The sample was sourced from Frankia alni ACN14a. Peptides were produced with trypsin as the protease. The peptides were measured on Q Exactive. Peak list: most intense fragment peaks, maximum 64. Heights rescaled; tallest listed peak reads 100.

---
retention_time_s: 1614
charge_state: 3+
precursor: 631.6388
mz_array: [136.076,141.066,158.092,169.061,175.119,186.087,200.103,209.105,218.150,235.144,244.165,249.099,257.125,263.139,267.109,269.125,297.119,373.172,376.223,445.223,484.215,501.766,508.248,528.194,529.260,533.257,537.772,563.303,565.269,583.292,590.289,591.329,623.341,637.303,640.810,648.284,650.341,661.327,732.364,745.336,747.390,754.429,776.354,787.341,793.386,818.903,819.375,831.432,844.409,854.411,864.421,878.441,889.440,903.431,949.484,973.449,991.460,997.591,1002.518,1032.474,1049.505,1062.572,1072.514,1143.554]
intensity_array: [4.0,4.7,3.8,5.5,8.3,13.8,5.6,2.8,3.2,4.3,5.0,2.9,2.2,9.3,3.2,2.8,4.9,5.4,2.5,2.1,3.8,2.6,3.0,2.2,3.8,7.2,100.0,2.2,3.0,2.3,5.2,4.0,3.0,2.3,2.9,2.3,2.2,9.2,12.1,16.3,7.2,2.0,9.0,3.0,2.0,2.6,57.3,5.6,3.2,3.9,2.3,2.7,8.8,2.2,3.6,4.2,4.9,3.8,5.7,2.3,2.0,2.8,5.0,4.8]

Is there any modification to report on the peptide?
The answer is no.

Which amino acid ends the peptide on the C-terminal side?
That is lysine (K).

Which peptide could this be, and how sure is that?
ANAGVEAHAVEVPDGEEAK
Assignment confidence: high, 99%

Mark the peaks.
218.150 y2, 533.257 y5, 648.284 y6, 745.336 y7, 373.172 y7^2, 844.409 y8, 973.449 y9, 1072.514 y10, 1143.554 y11, 640.810 y12^2, 818.903 y16^2, 854.411 y17^2, 186.087 b2, 257.125 b3, 1049.505 b11, 169.061 b2-NH3, 297.119 b4-NH3, 903.431 b10-NH3, 1032.474 b11-NH3, 158.092 a2, 528.194 int(PDGEE)
Probably mixed in: TGLC[+57.0215]VAAGGATER [z=2] - 175.119 y1, 590.289 y6, 661.327 y7, 732.364 y8, 831.432 y9, 991.460 y10